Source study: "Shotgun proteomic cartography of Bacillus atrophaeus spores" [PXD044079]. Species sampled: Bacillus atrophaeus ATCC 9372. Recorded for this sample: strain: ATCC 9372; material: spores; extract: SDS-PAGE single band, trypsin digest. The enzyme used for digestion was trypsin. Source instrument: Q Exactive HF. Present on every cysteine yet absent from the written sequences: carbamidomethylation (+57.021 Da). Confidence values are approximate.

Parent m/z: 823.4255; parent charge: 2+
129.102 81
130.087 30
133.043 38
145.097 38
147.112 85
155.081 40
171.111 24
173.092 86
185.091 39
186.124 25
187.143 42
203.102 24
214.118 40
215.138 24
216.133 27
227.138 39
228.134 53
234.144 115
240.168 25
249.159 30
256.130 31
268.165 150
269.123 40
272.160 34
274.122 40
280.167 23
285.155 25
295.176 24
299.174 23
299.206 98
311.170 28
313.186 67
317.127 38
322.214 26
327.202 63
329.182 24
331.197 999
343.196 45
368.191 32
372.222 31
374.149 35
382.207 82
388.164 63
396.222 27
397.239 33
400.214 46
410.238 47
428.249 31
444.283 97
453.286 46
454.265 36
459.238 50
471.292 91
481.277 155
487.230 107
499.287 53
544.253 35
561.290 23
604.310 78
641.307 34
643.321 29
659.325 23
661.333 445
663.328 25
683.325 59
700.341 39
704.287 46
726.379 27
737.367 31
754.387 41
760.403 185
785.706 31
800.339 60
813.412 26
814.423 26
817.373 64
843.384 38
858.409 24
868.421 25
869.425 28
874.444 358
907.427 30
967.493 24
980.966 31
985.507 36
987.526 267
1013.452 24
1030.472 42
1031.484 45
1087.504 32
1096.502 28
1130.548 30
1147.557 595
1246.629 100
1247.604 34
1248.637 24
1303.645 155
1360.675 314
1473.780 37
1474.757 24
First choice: ATLGGVCLNVGCIPSK - 99%
Error: +2.2 ppm; Intensity explained: 77%; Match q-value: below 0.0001; From protein: Dihydrolipoyl dehydrogenase (BATR1942_05075, A0ABM5LVS4); Taxon: Bacillus atrophaeus
Explained peaks:
| m/z | ion |
|---|---|
| 147.112 | y1 |
| 234.144 | y2 |
| 331.197 | y3 |
| 444.283 | y4 |
| 604.310 | y5 |
| 661.333 | y6 |
| 760.403 | y7 |
| 874.444 | y8 |
| 987.526 | y9 |
| 1147.557 | y10 |
| 1246.629 | y11 |
| 1303.645 | y12 |
| 1360.675 | y13 |
| 173.092 | b2 |
| 343.196 | b4 |
| 400.214 | b5 |
| 499.287 | b6 |
| 985.507 | b10 |
| 129.102 | y1-H2O |
| 130.087 | y1-NH3 |
| 216.133 | y2-H2O |
| 313.186 | y3-H2O |
| 643.321 | y6-H2O |
| 155.081 | b2-H2O |
| 268.165 | b3-H2O |
| 382.207 | b5-H2O |
| 481.277 | b6-H2O |
| 641.307 | b7-H2O |
| 754.387 | b8-H2O |
| 869.425 | b9-NH3 |
| 967.493 | b10-H2O |
| 145.097 | a2 |
| 372.222 | a5 |
| 471.292 | a6 |
| 814.423 | precursor-H2O++ |
| 171.111 | int. LG |
| 185.091 | int. PS |
| 186.124 | int. NV-CO |
| 187.143 | int. TL-CO |
| 214.118 | int. NV |
| 215.138 | int. TL |
| 228.134 | int. LN |
| 272.160 | int. TLG |
| 274.122 | int. CL |
| 317.127 | int. GVC |
| 327.202 | int. LNV |
| 329.182 | int. TLGG |
| 374.149 | int. GGVC |
| 388.164 | int. CLN |
| 487.230 | int. VCLN |
| 133.043 | immonium C(cam) |